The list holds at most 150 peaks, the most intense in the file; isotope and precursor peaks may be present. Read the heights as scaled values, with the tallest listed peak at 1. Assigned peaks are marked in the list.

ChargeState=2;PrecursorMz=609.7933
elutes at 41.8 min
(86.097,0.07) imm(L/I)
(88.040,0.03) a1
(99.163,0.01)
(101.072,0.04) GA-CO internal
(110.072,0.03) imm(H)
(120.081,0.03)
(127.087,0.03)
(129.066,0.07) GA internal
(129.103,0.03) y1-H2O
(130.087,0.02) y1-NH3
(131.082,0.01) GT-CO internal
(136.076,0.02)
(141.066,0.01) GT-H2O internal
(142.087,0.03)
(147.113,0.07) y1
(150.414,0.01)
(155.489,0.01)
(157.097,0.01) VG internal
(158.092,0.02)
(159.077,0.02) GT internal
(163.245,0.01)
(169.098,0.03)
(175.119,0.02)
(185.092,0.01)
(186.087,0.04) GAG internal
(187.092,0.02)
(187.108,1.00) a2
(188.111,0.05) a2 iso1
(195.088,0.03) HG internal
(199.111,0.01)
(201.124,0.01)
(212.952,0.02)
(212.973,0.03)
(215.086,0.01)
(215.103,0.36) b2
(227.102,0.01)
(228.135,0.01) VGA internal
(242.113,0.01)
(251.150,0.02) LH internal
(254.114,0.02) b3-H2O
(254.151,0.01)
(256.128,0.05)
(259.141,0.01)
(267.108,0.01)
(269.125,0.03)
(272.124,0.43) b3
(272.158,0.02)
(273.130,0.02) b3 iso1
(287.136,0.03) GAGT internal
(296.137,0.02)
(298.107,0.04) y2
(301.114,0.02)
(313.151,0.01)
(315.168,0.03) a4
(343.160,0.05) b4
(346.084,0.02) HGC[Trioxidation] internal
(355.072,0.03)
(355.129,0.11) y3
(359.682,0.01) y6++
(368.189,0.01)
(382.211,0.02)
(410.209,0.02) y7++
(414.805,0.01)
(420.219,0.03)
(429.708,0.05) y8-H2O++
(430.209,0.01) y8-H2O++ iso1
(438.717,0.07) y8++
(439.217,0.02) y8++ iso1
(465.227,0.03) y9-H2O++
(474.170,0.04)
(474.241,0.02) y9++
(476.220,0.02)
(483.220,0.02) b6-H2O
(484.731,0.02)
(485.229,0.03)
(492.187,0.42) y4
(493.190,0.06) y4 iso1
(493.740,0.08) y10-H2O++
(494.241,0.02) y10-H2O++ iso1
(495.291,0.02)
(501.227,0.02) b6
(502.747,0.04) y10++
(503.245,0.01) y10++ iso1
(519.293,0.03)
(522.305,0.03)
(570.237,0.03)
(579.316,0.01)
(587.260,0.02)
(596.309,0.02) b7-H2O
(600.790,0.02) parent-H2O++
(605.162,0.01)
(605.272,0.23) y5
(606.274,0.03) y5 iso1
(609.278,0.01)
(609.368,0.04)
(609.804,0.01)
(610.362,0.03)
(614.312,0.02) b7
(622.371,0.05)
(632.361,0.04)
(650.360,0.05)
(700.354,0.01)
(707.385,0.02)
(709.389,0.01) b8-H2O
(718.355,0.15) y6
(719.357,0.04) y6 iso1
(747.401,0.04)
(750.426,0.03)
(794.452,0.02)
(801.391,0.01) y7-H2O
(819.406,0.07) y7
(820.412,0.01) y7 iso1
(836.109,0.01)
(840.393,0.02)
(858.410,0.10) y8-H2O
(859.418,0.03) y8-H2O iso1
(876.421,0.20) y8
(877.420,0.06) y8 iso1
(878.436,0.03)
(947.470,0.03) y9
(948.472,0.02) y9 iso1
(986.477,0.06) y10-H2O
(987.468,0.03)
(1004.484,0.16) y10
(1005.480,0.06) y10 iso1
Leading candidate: DVGAGTLLHGC[Trioxidation]K
Confidence: 90%
Other possibilities: nothing close
Elemental formula: C49H83N15O19S
Theoretical neutral mass: 1217.5710 Da
Backbone bonds with an ion: 10 of 11
Source protein: Cytosolic non-specific dipeptidase (CNDP2, Q3ZC84)
Residues: 290-301
Neutral mass: 1217.572 Da

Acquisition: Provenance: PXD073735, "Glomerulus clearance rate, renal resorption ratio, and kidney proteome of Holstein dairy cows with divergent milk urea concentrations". Biological source: Bos taurus. Experimental condition: strain: German Holstein; material: kidney cortex and medulla; medium: total mixed ration, 15% crude protein. The digesting enzyme was trypsin. Spectra from Q Exactive HF.